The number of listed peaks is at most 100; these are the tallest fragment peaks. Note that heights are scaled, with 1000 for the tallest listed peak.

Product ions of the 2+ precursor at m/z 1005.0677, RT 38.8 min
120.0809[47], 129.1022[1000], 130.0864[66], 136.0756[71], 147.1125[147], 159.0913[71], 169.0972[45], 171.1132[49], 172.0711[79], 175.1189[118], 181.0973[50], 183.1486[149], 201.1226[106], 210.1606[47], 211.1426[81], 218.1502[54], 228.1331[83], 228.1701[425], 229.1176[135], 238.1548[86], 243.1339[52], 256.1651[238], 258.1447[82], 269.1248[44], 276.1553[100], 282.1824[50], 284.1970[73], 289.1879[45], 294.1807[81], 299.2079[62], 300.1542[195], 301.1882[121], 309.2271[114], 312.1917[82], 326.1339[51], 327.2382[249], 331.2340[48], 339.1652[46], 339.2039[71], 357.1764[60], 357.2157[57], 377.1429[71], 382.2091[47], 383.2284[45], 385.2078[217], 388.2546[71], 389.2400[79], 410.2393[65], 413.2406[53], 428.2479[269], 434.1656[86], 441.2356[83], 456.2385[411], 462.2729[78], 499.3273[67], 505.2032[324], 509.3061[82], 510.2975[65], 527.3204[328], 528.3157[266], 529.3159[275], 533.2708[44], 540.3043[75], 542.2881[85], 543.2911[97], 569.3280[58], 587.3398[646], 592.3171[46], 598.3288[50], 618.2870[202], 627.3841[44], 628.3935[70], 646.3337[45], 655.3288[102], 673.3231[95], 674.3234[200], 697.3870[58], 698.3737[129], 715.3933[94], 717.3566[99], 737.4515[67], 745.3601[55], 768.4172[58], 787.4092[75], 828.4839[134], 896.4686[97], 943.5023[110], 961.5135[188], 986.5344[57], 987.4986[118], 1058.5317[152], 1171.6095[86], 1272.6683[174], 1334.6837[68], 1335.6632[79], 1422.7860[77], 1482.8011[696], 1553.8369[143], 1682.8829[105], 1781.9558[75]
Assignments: none made
Match: unidentified

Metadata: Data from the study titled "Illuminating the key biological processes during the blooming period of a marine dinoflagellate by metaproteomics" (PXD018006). The sample under study is from Prorocentrum donghaiense. Sample details: material: cells (field phytoplankton); setting: coastal sea, dinoflagellate bloom area; extract: tryptic peptides, high-pH reversed-phase fraction. Digestion of the proteins employed trypsin. Instrument and fragmentation method: Q Exactive HF, HCD.